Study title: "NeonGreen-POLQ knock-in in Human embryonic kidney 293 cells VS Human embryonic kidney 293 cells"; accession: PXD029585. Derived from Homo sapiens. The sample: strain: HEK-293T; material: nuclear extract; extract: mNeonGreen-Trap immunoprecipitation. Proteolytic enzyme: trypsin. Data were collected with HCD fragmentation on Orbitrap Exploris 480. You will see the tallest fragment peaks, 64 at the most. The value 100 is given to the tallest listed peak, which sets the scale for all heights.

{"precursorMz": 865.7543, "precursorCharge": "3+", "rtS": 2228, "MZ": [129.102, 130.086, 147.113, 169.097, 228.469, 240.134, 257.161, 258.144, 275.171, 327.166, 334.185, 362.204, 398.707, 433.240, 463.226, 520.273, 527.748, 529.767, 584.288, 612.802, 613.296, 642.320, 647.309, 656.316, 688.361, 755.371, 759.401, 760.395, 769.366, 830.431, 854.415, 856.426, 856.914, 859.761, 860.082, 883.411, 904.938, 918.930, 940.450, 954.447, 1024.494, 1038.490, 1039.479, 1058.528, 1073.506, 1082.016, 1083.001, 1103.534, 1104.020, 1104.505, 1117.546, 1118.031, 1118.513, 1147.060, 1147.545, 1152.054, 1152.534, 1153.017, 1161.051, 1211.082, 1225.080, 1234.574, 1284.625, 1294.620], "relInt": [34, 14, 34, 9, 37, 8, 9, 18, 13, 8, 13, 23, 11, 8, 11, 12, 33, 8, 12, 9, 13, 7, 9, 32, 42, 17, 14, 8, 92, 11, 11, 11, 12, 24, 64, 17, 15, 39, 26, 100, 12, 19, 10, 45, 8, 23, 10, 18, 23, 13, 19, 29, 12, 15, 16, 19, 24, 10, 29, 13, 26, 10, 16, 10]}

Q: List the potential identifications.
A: RARGPEEEEIGSPEPMAAPASASQK (99%)

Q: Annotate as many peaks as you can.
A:
954.447	b18++
769.366	b14++
860.082	prec-NH3+++
1058.528	y11
688.361	y7
918.930	b17++
147.113	y1
129.102	y1-H2O
527.748	b9++
656.316	b12++
1161.051	b23++
1225.080	b24++
1152.534	b23-NH3++
362.204	y3
1082.016	b21++
1038.490	b20++
258.144	y2-NH3
883.411	b16++
1284.625	y13
759.401	y8
130.086	y1-NH3
334.185	b6++
275.171	y2
584.288	b10++
520.273	y5
463.226	b8++
830.431	y9
398.707	b7++
612.802	b11++
257.161	y2-H2O
169.097	int(AP)
647.309	b12-H2O++
240.134	int(AAP)
327.166	int(APAS)
529.767	y11++
433.240	y4

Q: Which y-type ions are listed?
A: y1, y2, y3, y4, y5, y7, y8, y9, y11 and y13.